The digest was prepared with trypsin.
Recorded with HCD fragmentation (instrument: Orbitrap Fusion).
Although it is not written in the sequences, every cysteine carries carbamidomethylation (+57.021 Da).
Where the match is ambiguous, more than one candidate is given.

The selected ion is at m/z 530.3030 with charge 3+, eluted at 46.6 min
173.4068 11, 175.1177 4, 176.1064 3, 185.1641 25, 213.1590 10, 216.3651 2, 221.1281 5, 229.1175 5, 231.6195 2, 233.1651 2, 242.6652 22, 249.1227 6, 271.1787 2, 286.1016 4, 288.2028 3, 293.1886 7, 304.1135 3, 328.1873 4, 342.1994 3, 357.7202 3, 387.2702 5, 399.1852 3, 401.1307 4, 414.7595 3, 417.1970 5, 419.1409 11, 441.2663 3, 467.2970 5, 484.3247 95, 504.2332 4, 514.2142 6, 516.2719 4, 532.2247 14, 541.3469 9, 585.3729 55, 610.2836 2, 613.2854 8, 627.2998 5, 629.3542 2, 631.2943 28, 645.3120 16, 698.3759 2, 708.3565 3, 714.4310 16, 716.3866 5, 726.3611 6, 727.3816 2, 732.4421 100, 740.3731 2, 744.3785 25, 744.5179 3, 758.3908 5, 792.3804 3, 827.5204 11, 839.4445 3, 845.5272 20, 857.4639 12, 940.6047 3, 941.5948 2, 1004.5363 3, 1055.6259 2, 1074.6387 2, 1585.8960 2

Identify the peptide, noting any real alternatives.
{"VLDSTDLLFTPVIR": "near certain"}

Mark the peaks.
175.12: y1+, 185.16: a2+, 213.16: b2+, 221.13: internal FT-CO, 229.12: internal LD, 242.67: y4++, 249.12: internal FT, 271.18: y2-NH3+, 286.10: internal DST-H2O, 288.20: y2+, 293.19: y5++, 304.11: internal DST, 328.19: b3+, 357.72: y6-H2O++, 387.27: y3+, 414.76: y7-NH3++, 417.20: internal LDST, 419.14: internal DSTD, 467.30: y4-NH3+, 484.32: y4+, 516.27: b5+, 585.37: y5+, 613.29: b6-H2O+, 631.29: b6+, 714.43: y6-H2O+, 716.39: a7+, 726.36: b7-H2O+, 732.44: y6+, 744.38: b7+, 827.52: y7-H2O+, 839.44: b8-H2O+, 845.53: y7+, 857.46: b8+, 940.60: y8-H2O+, 941.59: y8-NH3+, 1004.54: b9+, 1055.63: y9-H2O+

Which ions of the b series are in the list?
b2, b3, b5, b6, b7, b8 and b9.

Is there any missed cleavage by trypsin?
Zero missed sites.

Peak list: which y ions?
y1, y2, y3, y4, y5, y6 and y7.